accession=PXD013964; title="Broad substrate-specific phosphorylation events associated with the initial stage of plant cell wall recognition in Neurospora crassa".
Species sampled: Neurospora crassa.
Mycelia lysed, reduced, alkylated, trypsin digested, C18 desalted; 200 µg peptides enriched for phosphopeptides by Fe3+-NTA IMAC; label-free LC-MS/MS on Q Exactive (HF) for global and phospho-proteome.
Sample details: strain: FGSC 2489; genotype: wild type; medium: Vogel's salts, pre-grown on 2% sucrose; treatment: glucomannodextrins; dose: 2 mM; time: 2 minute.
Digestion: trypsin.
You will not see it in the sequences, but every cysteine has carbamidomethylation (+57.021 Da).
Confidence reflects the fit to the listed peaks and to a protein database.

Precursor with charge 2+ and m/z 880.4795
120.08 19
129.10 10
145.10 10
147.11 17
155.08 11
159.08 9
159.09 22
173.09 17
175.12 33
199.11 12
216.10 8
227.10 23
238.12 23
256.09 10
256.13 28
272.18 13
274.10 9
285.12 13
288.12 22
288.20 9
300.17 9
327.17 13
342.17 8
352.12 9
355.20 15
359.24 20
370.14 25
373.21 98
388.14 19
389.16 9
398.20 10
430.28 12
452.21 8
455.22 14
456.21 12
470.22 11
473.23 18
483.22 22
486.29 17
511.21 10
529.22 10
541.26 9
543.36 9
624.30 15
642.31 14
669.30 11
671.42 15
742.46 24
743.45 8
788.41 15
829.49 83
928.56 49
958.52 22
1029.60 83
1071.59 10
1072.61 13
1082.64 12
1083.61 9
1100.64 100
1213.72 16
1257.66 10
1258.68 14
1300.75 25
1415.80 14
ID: ATTADSLATVSAQLAAIR
Assignment confidence: 99%
Mods: none; Calculated mass: 1758.9476 Da; Precursor mass error: -1.8 ppm; Share of listed intensity explained: 60%; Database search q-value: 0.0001; Protein's organism: Neurospora crassa; Precursor neutral mass: 1758.944 Da; Order not shown by the fragments: A1-T2, T3-A4
Annotation: 1100.64 = y11 | 373.21 = internal-SLAT | 829.49 = y8 | 1029.60 = y10 | 928.56 = y9 | 175.12 = y1 | 256.13 = b3-H2O | 1300.75 = y13 | 742.46 = y7 | 288.12 = internal-TAD | 359.24 = y3 | 173.09 = b2 | 1213.72 = y12 | 671.42 = y6 | 1415.80 = y14 | 642.31 = b7-H2O | 327.17 = b4-H2O | 430.28 = y4 | 1082.64 = y11-H2O | 155.08 = b2-H2O | 256.09 = internal-ADS-H2O | 145.10 = a2 | 529.22 = b6-H2O | 159.08 = internal-SA | 274.10 = internal-ADS | 288.20 = y2 | 1083.61 = y11-NH3 | 543.36 = y5